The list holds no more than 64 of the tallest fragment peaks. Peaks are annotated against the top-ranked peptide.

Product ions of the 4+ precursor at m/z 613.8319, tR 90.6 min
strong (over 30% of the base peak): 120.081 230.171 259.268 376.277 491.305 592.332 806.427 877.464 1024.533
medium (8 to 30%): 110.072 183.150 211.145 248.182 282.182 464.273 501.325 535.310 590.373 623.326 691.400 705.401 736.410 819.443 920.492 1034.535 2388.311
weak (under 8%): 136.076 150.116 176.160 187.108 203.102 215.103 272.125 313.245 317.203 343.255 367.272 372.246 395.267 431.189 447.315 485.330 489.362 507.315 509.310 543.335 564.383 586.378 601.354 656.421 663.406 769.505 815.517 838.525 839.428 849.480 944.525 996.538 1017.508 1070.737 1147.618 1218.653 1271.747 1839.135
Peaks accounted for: 376.277 y1+, 491.305 y2+, 590.373 y3+, 705.401 y4+, 819.443 y5+, 920.492 y6+, 1034.535 y7+, 1147.618 y8+, 1218.653 y9+, 317.203 b1+, 464.273 b2+, 535.310 b3+, 592.332 b4+, 691.400 b5+, 806.427 b6+, 877.464 b7+, 1024.533 b8+, 1017.508 y7-NH3+, 507.315 a3+, 663.406 a5+, 996.538 a8+, 183.150 PI-CO internal, 187.108 VD-CO internal, 211.145 PI internal, 215.103 VD internal, 272.125 GVD internal, 282.182 PIA internal, 395.267 PIAL internal, 509.310 PIALN internal, 120.081 imm. F, 230.171 cleaved tag
Suggested sequence: (tmt)-SFAGVDAFPIALNTNDVDK(tmt) - firm, 99%
PTMs: a TMT 6/10/11-plex tag on the N-terminus and a TMT 6/10/11-plex tag on K19 | Chemical formula: C105[13C]8H176N24[15N]2O34 | Bonds covered: 17 of 18 | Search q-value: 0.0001 | Species: Bacillus subtilis | Observed mass: 2451.298 Da

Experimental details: Organism(s): Bacillus subtilis PY79. Conditions of this sample: strain: PY79; material: mature spores; extract: high pH reversed-phase peptide fraction; fraction: 5. The proteins were cleaved with trypsin. The mass spectrometer was Orbitrap Fusion.